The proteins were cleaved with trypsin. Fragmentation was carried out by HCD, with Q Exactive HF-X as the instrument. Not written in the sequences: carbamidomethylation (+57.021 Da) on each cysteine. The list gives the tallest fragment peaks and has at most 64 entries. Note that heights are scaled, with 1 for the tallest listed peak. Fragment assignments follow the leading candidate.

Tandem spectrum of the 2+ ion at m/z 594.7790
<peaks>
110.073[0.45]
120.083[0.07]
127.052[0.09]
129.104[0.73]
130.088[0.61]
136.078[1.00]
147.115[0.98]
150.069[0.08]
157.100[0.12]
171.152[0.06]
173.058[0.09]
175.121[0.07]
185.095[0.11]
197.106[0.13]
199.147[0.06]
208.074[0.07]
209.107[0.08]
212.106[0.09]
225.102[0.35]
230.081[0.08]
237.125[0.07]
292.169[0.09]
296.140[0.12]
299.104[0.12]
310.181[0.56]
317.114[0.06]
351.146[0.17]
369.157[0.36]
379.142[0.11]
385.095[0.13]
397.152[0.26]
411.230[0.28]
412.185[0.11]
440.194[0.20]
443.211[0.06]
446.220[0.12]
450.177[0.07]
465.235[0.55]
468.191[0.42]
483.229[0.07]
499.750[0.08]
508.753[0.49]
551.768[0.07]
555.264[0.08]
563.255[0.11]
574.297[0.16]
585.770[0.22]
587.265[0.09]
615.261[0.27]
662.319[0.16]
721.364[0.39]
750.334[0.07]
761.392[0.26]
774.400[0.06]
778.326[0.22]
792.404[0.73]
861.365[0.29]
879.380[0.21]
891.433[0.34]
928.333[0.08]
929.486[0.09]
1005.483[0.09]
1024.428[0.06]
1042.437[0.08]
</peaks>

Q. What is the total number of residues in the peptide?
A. Length: 10 residues.

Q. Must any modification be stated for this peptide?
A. None.

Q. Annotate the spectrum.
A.
imm(H)	110.073
imm(F)	120.083
y1-H2O+	129.104
y1-NH3+	130.088
imm(Y)	136.078
y1+	147.115
b2+	173.058
int. SH-CO	197.106
int. HA	209.107
int. SH	225.102
y2-H2O+	292.169
int. SHA	296.140
y2+	310.181
a4+	369.157
b4-H2O+	379.142
b4+	397.152
y3+	411.230
b8++	440.194
int. SHAF	443.211
b5-H2O+	450.177
y7++	465.235
b5+	468.191
int. AFYT	483.229
y8-H2O++	499.750
y8++	508.753
y4+	574.297
p-H2O++	585.770
a6+	587.265
b6+	615.261
y5+	721.364
a7+	750.334
y6-H2O+	774.400
b7+	778.326
y6+	792.404
b8-H2O+	861.365
b8+	879.380
b9-H2O+	1024.428
b9+	1042.437

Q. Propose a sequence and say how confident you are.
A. GDSHAFYTYK
Probability correct: 99%
Runners-up: none

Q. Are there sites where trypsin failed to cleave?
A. None were missed.